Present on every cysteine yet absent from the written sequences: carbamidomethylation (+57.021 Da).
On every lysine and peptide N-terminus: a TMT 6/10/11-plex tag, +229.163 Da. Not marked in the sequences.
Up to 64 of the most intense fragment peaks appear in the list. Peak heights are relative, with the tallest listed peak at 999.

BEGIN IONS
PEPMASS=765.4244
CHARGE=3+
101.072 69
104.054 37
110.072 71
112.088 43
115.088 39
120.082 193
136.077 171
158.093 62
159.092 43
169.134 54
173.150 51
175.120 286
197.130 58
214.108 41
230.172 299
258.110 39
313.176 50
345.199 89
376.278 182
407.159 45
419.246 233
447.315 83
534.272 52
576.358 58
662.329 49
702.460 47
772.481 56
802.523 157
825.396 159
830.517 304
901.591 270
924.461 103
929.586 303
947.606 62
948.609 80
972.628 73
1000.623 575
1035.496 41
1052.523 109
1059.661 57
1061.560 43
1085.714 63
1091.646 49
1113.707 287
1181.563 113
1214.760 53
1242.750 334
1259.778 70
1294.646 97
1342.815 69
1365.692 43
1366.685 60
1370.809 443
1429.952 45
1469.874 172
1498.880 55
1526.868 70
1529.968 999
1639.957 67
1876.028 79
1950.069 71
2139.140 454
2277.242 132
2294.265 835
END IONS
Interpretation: DKQVALEQVYQDLMR
Certainty: 0.99
Formula: C95[13C]8H170N24[15N]2O30S | Neutral mass: 2293.251 Da | Order not fixed by the main ion series: L13-M14
Peak labels: 175.120 = y1 +R, 419.246 = y3 +LM, 534.272 = y4 +D, 662.329 = y5 +Q, 825.396 = y6 +Y, 924.461 = y7 +V, 1052.523 = y8 +Q, 1181.563 = y9 +E, 1294.646 = y10 +L, 1365.692 = y11 +A, 1950.069 = y14 +KQV, 345.199 = b1 +D, 702.460 = b2 +K, 830.517 = b3 +Q, 929.586 = b4 +V, 1000.623 = b5 +A, 1113.707 = b6 +L, 1242.750 = b7 +E, 1370.809 = b8 +Q, 1469.874 = b9 +V, 1876.028 = b12 +YQD, 158.093 = y1-NH3, 1035.496 = y8-NH3, 802.523 = a3, 901.591 = a4, 972.628 = a5, 1085.714 = a6, 1214.760 = a7, 1342.815 = a8, 2294.265 = precursor, 258.110 = internal-EQ, 407.159 = internal-YQD, 101.072 = immonium Q, 104.054 = immonium M, 112.088 = immonium R-NH3, 136.077 = immonium Y, 230.172 = tag ion, 1366.685 = y11 isotope

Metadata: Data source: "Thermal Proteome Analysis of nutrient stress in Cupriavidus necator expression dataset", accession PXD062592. Sample species: Cupriavidus necator H16. The sample: strain: H16; material: cells. Proteins were subjected to digestion with trypsin. Spectra from Q Exactive. Peaks come from MaxQuant's processed lists, in which most multiply charged fragments are given as 1+.